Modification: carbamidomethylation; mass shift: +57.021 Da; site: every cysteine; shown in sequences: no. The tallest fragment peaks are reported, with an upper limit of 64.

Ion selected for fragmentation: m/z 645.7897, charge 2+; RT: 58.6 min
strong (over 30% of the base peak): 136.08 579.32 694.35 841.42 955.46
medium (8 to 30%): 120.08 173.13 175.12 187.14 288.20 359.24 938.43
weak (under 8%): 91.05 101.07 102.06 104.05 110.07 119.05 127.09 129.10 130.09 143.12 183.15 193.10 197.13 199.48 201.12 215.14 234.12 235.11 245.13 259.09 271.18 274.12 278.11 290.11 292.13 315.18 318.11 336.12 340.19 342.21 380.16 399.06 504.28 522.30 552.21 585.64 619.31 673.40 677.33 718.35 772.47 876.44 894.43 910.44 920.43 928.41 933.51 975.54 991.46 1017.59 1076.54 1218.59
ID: DGYNFDGYALR (prob. 0.99)
Molecular formula: C58H79N15O19
Calculated mass: 1289.5677 Da
Mass error: -2.2 ppm
Share of listed intensity explained: 75%
Precursor neutral mass: 1289.565 Da
Residues the ladder does not order: D1-Y3
Interpreted peaks: 175.12 -> y1 | 288.20 -> y2 | 359.24 -> y3 | 522.30 -> y4 | 579.32 -> y5 | 694.35 -> y6 | 841.42 -> y7 | 955.46 -> y8 | 336.12 -> b3 | 271.18 -> y2-NH3 | 342.21 -> y3-NH3 | 677.33 -> y6-NH3 | 938.43 -> y8-NH3 | 318.11 -> b3-H2O | 235.11 -> int YA | 278.11 -> int YN | 292.13 -> int GYA | 120.08 -> F immonium | 136.08 -> Y immonium

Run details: The sample derives from Schistosoma mansoni. Conditions of this sample: material: esophageal fragment of adult worm; time: adult, 45 days after mouse infection. Protease: trypsin. The instrument in this experiment was Q Exactive HF.